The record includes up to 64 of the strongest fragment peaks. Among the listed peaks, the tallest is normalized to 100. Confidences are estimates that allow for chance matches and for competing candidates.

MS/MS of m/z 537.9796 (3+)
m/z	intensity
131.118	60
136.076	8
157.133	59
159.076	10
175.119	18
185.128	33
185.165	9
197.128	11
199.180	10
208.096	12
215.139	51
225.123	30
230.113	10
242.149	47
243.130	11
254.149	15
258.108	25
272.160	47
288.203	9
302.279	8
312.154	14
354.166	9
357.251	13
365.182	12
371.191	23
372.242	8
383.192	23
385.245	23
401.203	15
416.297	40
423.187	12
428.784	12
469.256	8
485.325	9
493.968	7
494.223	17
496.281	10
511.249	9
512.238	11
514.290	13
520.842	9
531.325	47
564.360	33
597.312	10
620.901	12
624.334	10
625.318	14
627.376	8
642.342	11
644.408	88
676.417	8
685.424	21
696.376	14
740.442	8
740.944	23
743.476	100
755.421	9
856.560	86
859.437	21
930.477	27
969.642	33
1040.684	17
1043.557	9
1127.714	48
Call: ALLTGLLAYVQANHK (0.90)
Formula: C74H122N20O20; Monoisotopic mass: 1610.9144 Da; Precursor mass error: +1.6 ppm; Intensity explained: 13%; Backbone bonds with an ion: 7 of 14; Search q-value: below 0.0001; Source protein: C-CAP/cofactor C-like domain-containing protein (Esi_0124_0040, D7FIY2); Location: 163-177; Precursor neutral mass: 1610.917 Da
Assignments: imm(Y) = 136.076, a2 = 157.133, b2 = 185.128, y4 = 469.256, y5 = 597.312, y6 = 696.376, y7 = 859.437, y8 = 930.477, y9 = 1043.557
Probably co-isolated: IQEISALLVIDKLR [z=3] - y1 = 175.119, b2 = 242.149, y2 = 288.203, b3 = 371.191, y3 = 416.297, y4 = 531.325, b6 = 642.342, y5 = 644.408, y6 = 743.476, y7 = 856.560, y8 = 969.642, y9 = 1040.684, y10 = 1127.714

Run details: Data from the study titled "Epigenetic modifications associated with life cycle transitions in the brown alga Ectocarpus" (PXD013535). The sample originates from Ectocarpus siliculosus. The sample: strain: Ec32; material: histones from isolated nuclei; extract: acid-extracted histones, SDS-PAGE gel band, protease digest. Digestion of the proteins employed trypsin. The instrument was Q Exactive HF-X, and the fragmentation method was HCD.